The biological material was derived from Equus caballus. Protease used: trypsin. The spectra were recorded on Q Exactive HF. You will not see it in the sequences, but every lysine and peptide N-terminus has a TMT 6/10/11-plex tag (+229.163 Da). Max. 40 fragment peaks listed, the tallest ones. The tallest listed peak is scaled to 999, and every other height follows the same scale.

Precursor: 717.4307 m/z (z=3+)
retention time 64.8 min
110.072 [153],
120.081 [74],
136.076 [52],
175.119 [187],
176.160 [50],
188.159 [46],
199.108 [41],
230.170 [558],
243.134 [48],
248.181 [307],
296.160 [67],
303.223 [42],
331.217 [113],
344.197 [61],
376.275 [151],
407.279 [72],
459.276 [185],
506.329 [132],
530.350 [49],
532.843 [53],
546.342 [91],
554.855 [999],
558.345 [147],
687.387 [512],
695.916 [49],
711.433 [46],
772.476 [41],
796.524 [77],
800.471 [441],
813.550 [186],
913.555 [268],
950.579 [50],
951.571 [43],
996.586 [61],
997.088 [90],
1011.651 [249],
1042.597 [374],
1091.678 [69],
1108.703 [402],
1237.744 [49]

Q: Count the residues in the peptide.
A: Its length is 15 residues.

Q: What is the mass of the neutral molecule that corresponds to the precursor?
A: By the relation M = (m/z − 1.00728) × 3, M is 2149.270 Da.

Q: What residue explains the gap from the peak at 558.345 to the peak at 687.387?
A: Observed 129.042, residue mass 129.043, matched to glutamate (E).

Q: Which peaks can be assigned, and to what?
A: 175.12: y1 +R, 813.55: y5, 407.28: y5 2+, 1011.65: y7 +PT, 506.33: y7 2+, 1108.70: y8 +P, 554.86: y8 2+, 1237.74: y9 +E, 331.22: b1 +T, 459.28: b2 +Q, 558.35: b3 +V, 687.39: b4 +E, 800.47: b5 +L, 913.56: b6 +L, 1042.60: b7 +E, 796.52: y5-NH3, 1091.68: y8-NH3, 546.34: y8-NH3 2+, 303.22: a1, 530.35: a3, 772.48: a5, 711.43: parent-H2O 3+, 199.11: int(PT), 243.13: int(EL), 296.16: int(PPT), 230.17: tag ion

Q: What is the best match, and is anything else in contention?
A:
#1 TQVELLEPPTPALKR (high)